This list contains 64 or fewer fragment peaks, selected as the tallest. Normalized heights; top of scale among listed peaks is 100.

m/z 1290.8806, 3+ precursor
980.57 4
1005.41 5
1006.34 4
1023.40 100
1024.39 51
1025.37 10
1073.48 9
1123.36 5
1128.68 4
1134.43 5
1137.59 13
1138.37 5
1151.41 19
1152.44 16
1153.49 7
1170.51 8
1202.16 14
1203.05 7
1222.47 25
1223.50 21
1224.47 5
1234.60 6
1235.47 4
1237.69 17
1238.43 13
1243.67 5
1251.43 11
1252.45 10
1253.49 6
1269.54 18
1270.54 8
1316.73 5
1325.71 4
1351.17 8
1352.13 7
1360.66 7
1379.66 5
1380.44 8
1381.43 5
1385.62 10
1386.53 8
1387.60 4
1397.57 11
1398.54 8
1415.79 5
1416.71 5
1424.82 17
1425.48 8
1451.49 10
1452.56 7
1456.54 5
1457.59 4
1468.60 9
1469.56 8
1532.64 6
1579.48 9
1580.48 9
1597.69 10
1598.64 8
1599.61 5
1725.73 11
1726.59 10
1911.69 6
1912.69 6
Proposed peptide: SVAYEEESQFVQAEQGETDDGDAYAQPEETYGEAK
Match confidence: 90%
Formula: C164H236N40O69; Calculated monoisotopic mass: 3869.6188 Da; Mass error: +0.3 ppm; Matched intensity: 63%; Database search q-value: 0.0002; From protein: Peptidase C14 caspase domain-containing protein (KP509_03G019900, A0A8T2V535); Organism: Ceratopteris richardii
Fragment assignments:
  980.57 y18++
  1023.40 y9+ or b9+
  1073.48 y20++
  1134.43 y10-NH3+
  1137.59 y21++
  1151.41 y10+
  1170.51 b10+
  1202.16 y22++
  1222.47 y11+
  1223.50 y11+ iso1
  1234.60 b23-H2O++
  1237.69 y23++
  1243.67 b23++
  1251.43 b11-H2O+
  1269.54 b11+
  1270.54 b11+ iso1
  1351.17 y25++
  1360.66 b25++
  1379.66 b12-H2O+
  1385.62 y12+
  1386.53 y12+ iso1
  1397.57 b12+
  1398.54 b12+ iso1
  1424.82 y26++ or b26++
  1451.49 b13-NH3+
  1452.56 b13-NH3+ iso1
  1456.54 y13+
  1457.59 y13+ iso1
  1468.60 b13+
  1469.56 b13+ iso1
  1597.69 b14+
  1598.64 b14+ iso1
  1911.69 b17+
  1912.69 b17+ iso1

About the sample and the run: The specimen is from Ceratopteris richardii. Sample details: run type: fraction series; material: frond extract; extract: native extract, size exclusion chromatography. Digestion: trypsin. The experiment used Orbitrap Fusion as its mass spectrometer. Fragment masses are of low resolution, good to about 0.5 m/z.